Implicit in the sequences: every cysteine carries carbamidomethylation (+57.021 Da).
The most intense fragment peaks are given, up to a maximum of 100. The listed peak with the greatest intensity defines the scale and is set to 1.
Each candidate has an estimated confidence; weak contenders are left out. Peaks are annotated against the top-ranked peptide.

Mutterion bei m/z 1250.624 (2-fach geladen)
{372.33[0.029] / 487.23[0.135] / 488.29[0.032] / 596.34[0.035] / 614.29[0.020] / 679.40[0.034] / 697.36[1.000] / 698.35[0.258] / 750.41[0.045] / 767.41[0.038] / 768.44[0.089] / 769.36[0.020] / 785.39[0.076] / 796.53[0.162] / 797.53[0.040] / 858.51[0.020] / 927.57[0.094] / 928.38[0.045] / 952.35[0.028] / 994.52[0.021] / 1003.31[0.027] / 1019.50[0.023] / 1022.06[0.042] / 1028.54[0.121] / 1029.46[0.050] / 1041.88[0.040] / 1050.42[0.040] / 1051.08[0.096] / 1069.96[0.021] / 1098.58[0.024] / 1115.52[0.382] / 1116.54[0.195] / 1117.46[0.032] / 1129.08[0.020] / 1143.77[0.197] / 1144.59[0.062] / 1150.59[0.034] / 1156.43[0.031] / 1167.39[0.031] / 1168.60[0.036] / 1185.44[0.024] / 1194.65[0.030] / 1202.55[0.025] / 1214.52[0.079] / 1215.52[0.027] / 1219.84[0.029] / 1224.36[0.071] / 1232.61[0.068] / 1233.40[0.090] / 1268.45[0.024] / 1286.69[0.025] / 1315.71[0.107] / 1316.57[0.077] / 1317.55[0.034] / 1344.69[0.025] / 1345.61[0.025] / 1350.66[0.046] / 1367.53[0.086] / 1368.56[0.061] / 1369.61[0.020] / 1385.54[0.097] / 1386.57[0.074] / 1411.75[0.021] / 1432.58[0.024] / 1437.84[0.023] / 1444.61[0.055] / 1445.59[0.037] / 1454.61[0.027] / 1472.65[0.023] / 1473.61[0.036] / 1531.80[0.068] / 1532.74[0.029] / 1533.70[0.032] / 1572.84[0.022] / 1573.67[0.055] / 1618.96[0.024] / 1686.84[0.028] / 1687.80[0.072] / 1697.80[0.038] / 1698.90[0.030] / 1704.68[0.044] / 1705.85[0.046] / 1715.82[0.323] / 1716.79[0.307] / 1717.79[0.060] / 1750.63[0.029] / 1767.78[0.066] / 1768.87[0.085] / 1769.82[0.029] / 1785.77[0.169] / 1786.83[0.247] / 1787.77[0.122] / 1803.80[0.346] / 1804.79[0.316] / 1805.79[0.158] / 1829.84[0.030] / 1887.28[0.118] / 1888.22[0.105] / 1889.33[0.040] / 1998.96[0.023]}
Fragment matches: 372.33 y(4), 487.23 y(5), 697.36 y(7), 796.53 y(8), 927.57 y(9), 1028.54 y(10), 1115.52 y(11), 1315.71 y(13), 1531.80 y(15), 1715.82 y(17), 858.51 y(17) 2+, 1829.84 y(18), 1022.06 y(21) 2+, 1143.77 y(23) 2+, 614.29 b(6), 785.39 b(8), 1185.44 b(12), 1286.69 b(13), 1385.54 b(14), 1472.65 b(15), 1573.67 b(16), 1704.68 b(17), 1803.80 b(18), 679.40 y(7)-H2O, 1098.58 y(11)-NH3, 1697.80 y(17)-H2O, 596.34 b(6)-H2O, 767.41 b(8)-H2O, 768.44 b(8)-NH3, 952.35 b(10)-NH3, 1168.60 b(12)-NH3, 1367.53 b(14)-H2O, 1454.61 b(15)-H2O, 1686.84 b(17)-H2O, 1687.80 b(17)-NH3, 1785.77 b(18)-H2O, 1786.83 b(18)-NH3, 488.29 y(5) iso1, 698.35 y(7) iso1, 769.36 b(8)-NH3 iso1, 797.53 y(8) iso1, 928.38 y(9) iso1, 1029.46 y(10) iso1, 1116.54 y(11) iso1, 1316.57 y(13) iso1, 1386.57 b(14) iso1, 1532.74 y(15) iso1, 1705.85 b(17) iso1, 1716.79 y(17) iso1, 1787.77 b(18)-NH3 iso1, 1804.79 b(18) iso1
Peptide: LTWGGVGNPSSETVSTMVPLN[+0.9840]GAPK (95%)
Modified residues: deamidation on N21
Monoisotopic mass: 2499.2315 Da
Intensity explained: 73%
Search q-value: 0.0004
Stretches of unproven order: L1-T2, W3-G4, G5-V6, P9-S10, S11-E12, P19-L20, G22-K25

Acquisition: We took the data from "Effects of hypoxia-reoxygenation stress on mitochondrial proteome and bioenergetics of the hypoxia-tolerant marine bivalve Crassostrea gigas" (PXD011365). The sample was obtained from Magallana gigas. Experimental condition: material: gill mitochondria; extract: phosphoprotein-enriched mitochondrial proteins. Digest: trypsin. Fragment m/z values are accurate only to about 0.5.